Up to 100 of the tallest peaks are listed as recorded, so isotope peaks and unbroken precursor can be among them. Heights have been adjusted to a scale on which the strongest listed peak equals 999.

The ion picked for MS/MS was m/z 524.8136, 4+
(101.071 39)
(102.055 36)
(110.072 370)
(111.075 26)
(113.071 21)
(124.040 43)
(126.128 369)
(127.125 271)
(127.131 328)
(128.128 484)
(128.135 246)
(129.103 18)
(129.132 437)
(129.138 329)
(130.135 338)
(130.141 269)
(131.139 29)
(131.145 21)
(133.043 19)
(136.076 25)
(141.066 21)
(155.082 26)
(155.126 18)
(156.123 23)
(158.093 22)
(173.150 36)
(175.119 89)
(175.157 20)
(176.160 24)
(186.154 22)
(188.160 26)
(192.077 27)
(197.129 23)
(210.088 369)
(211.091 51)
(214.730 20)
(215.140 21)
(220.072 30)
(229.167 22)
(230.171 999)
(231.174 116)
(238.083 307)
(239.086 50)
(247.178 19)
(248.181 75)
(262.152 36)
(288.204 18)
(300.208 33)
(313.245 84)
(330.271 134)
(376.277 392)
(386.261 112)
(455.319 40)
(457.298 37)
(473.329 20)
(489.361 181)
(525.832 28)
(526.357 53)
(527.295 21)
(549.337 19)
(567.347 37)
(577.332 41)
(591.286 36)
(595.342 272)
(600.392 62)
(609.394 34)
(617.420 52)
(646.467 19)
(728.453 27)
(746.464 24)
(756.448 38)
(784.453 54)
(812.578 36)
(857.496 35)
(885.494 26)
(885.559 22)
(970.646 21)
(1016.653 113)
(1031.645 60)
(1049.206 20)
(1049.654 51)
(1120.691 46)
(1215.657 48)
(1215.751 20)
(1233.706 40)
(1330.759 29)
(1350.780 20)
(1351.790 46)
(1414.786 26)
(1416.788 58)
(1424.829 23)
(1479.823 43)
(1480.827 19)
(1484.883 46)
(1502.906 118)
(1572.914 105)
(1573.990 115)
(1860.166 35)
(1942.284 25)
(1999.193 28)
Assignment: [TMT6plex]-HK[Succinyl]PK[TMT6plex]ATEEQLK[TMT6plex]
Probability: 0.90
Close rivals: none found
Mods: a TMT 6/10/11-plex tag on the N-terminus, succinylation on K2, a TMT 6/10/11-plex tag on K4 and a TMT 6/10/11-plex tag on K11
Elemental formula: C85[13C]12H161N20[15N]3O27
Calculated mass: 2095.2246 Da
Error: +0.3 ppm
Intensity explained: 66%
Backbone bonds with an ion: 7 of 10
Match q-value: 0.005
Neutral mass: 2095.225 Da
Order taken from the database: H1-K2, P3-K4, T6-E7
Fragment matches: 376.277: y1; 489.361: y2; 617.420: y3; 746.464: y4; 595.342: b2; 1049.654: b4; 1120.691: b5; 1350.780: b7; 1479.823: b8; 600.392: y3-NH3; 728.453: y4-H2O; 857.496: y5-H2O; 1484.883: y9-NH3; 1031.645: b4-H2O; 567.347: a2; 526.357: internal PK[TMT6plex]A; 756.448: internal PK[TMT6plex]ATE; 885.494: internal PK[TMT6plex]ATEE; 101.071: imm(Q); 102.055: imm(E); 110.072: imm(H); 230.171: whole tag; 126.128: reporter ion; 127.125: reporter ion; 127.131: reporter ion; 128.128: reporter ion; 128.135: reporter ion; 129.132: reporter ion; 129.138: reporter ion; 130.135: reporter ion; 130.141: reporter ion; 131.139: reporter ion; 131.145: reporter ion; 111.075: imm(H) isotope; 231.174: whole tag isotope; 1480.827: b8 isotope

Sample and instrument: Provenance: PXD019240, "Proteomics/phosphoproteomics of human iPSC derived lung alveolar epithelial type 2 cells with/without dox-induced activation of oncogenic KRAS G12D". Taxon: Homo sapiens. The sample: strain: iPSC line with NKX2-1 GFP and SFTPC tdTomato reporters; material: iPSC-derived alveolar epithelial type 2 cells; genotype: doxycycline-inducible KRAS G12D in AAVS1; extract: whole proteome; tmt mix: doxycycline vs vehicle. Digestion: trypsin. Measurements were performed with Q Exactive HF-X as the instrument. The peak lists were processed by MaxQuant, which moves fragments of known charge to their 1+ m/z.